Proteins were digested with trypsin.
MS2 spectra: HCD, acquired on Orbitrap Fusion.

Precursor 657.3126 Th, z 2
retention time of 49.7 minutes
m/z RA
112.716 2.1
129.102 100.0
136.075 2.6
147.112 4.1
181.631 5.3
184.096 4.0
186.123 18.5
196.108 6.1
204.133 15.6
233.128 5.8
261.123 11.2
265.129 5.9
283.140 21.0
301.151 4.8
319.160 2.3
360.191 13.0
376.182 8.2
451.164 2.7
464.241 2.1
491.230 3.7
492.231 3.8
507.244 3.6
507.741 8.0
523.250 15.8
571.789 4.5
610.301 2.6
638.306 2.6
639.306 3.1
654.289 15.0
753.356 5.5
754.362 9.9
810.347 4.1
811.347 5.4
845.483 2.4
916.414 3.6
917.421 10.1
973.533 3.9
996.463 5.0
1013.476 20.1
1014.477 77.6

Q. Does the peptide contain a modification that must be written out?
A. None.

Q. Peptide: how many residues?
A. The peptide is 12 residues long.

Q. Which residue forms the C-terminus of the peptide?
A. Lysine, written K.

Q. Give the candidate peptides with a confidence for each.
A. DGKPYVMFGDGK (prob. 0.99)

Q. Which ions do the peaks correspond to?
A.
| m/z | ion |
|---|---|
| 129.102 | y(1)-18 |
| 136.075 | Y immonium |
| 147.112 | y(1) |
| 186.123 | y(2)-18 |
| 204.133 | y(2) |
| 283.140 | b(3)-18 |
| 301.151 | b(3) |
| 319.160 | y(3) |
| 360.191 | int(PYV) |
| 376.182 | y(4) |
| 451.164 | int(MFGD) |
| 491.230 | int(PYVM) |
| 507.244 | y(9)^2 |
| 523.250 | y(5) |
| 654.289 | y(6) |
| 753.356 | y(7) |
| 916.414 | y(8) |
| 1013.476 | y(9) |